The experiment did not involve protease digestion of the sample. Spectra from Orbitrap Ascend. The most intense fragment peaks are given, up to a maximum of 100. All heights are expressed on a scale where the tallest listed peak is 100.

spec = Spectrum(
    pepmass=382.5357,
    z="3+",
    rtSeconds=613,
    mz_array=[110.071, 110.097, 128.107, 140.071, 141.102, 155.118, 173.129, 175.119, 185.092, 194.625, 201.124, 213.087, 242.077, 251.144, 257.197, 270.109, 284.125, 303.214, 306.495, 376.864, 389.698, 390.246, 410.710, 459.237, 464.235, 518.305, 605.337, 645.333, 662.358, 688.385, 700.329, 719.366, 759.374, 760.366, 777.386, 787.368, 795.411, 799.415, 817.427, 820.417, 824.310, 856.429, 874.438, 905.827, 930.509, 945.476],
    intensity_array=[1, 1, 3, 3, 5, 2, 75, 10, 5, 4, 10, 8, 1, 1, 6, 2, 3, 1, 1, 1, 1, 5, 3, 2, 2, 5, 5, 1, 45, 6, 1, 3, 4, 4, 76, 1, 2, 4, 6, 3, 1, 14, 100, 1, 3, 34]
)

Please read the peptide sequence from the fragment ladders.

The precursor m/z of 382.5357 at charge 3+ translates to a neutral mass of 1144.585 Da.

The y ions, taken from the C-terminus, build up from water plus a proton (19.018):
y1 175.119: +156.101 = R
y2 303.214: +128.095 = K
y3 390.246: +87.032 = S
y4 518.305: +128.059 = Q
y5 605.337: +87.032 = S
y6 662.358: +57.021 = G
y7 777.386: +115.028 = D
y8 874.438: +97.052 = P
y9 945.476: +71.038 = A
Last y ion to whole peptide (MH+): 200.12 = a gap consistent with L/I + S, or T + V

Putting the steps together: [200.12]APDGSQSKR. This is not a full sequence.

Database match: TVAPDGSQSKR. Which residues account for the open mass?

200.12 = TV (calculated 200.116)
The whole peptide comes to 1144.584 Da, against 1144.585 measured.

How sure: 99%
Assigned peaks:
- 173.129: a2
- 175.119: y1
- 185.092: int. PD-CO
- 201.124: b2
- 213.087: int. PD
- 251.144: y4-NH3++
- 270.109: int. PDG
- 284.125: int. APD
- 303.214: y2
- 376.864: parent-NH3+++
- 390.246: y3
- 464.235: y9-H2O++
- 518.305: y4
- 605.337: y5
- 645.333: y6-NH3
- 662.358: y6
- 759.374: y7-H2O
- 760.366: y7-NH3
- 777.386: y7
- 856.429: y8-H2O
- 874.438: y8
- 945.476: y9